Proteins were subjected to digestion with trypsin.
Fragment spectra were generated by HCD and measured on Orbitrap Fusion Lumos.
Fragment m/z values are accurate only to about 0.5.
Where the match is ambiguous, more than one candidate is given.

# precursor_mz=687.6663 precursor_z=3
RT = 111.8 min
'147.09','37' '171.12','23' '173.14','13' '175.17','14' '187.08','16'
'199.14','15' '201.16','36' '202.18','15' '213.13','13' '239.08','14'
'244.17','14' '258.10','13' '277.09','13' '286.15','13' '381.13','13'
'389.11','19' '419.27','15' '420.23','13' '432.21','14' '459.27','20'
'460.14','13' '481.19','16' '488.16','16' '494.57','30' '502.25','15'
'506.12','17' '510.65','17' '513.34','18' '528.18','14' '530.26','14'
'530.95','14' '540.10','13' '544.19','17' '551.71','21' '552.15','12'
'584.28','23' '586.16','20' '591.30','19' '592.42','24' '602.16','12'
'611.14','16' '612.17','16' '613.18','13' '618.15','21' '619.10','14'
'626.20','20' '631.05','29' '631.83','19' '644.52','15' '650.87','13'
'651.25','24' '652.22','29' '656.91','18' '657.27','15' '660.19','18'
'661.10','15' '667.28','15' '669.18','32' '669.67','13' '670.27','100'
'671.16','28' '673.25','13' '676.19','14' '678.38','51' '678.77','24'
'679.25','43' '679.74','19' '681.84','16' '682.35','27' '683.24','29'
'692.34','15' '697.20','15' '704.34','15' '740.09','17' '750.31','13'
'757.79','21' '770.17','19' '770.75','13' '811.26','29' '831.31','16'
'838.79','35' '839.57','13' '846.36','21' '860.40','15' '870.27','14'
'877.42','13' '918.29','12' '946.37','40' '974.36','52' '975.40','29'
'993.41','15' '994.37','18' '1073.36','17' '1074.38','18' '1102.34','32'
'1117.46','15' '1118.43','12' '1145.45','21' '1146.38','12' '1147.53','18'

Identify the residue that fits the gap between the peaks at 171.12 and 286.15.
The two peaks differ by 115.03; this matches aspartate (D), residue mass 115.03.

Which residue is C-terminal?
Arginine (R).

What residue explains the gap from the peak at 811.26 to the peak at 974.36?
The gap equals 163.10 and corresponds to tyrosine (Y), which has a residue mass of 163.06.

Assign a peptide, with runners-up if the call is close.
  GLDVHDITHVYNYDFPR 99%

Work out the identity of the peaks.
{"y1": 175.17, "y3": 419.27, "y5": 697.20, "y6": 811.26, "y7": 974.36, "y8": 1073.36, "y13^2": 838.79, "y15^2": 946.37, "b2": 171.12, "b3": 286.15, "b7": 750.31, "b9^2": 494.57, "b10^2": 544.19, "a3": 258.10, "precursor-H2O^3": 681.84, "y7 iso1": 975.40}

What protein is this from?
RNA helicase (Ddx43, D3Z6P9), residues 548 to 564.